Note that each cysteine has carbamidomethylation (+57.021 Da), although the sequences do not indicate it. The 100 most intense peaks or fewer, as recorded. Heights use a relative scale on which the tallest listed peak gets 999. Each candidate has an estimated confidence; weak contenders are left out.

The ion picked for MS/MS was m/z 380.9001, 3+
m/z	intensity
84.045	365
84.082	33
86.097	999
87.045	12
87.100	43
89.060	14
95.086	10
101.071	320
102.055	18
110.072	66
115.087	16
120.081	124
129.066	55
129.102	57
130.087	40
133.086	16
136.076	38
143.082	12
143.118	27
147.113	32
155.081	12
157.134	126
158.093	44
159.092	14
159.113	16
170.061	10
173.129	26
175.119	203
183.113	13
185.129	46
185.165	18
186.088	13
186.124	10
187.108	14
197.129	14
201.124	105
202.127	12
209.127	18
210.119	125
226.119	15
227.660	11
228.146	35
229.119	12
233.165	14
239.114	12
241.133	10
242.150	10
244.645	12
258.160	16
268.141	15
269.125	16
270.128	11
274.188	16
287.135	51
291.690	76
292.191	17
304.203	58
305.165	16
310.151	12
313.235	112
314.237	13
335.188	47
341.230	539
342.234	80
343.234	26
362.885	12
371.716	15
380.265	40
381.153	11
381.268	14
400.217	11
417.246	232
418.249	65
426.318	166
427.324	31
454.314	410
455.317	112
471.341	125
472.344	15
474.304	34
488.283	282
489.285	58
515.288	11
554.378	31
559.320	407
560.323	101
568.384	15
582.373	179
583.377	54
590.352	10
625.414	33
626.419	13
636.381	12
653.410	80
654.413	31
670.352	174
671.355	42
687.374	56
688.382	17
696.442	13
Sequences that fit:
- RAIIQAAIER [confident, 99%]
Mods: none; Theoretical neutral mass: 1139.6775 Da; Backbone bonds with an ion: 7 of 9; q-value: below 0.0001; Protein: Electron transport complex subunit RsxB (rnfB, Q0KCI2); Stretches of unproven order: R1-A2, I8-E9
Fragment ions: 84.05 -> immonium E-H2O, 86.10 -> immonium L/I, 87.10 -> immonium L/I isotope, 101.07 -> immonium Q, 102.06 -> immonium E, 115.09 -> internal AA-CO, 143.08 -> internal AA, 157.13 -> internal AI-CO, 158.09 -> y1-NH3, 175.12 -> y1, 185.13 -> internal AI, 209.13 -> y3++, 227.66 -> b4++, 228.15 -> b2, 242.15 -> internal IQ, 244.65 -> y4++, 287.14 -> y2-NH3, 291.69 -> b5++, 292.19 -> b5++ isotope, 313.24 -> a3, 314.24 -> a3 isotope, 335.19 -> y6-H2O++, 341.23 -> b3, 342.23 -> b3 isotope, 343.23 -> b3 2nd isotope, 400.22 -> y3-NH3, 417.25 -> y3, 418.25 -> y3 isotope, 426.32 -> a4, 427.32 -> a4 isotope, 454.31 -> b4, 455.32 -> b4 isotope, 488.28 -> y4, 489.29 -> y4 isotope, 554.38 -> a5, 559.32 -> y5, 560.32 -> y5 isotope, 582.37 -> b5, 583.38 -> b5 isotope, 625.41 -> a6, 626.42 -> a6 isotope, 636.38 -> b6-NH3, 653.41 -> b6, 654.41 -> b6 isotope, 670.35 -> y6-NH3, 671.36 -> y6-NH3 isotope, 687.37 -> y6, 688.38 -> y6 isotope

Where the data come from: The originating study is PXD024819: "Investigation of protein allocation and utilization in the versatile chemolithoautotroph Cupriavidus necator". Sample origin: Cupriavidus necator H16. Sample conditions: strain: H16 (DSM 428); genome: GCA_000009285.2; material: whole cells; setting: chemostat steady state; medium: minimal medium, ammonium limitation (fructose carbon source); dilution rate: 0.25 per hour. The sample was digested using trypsin. Setup: Q Exactive HF, HCD.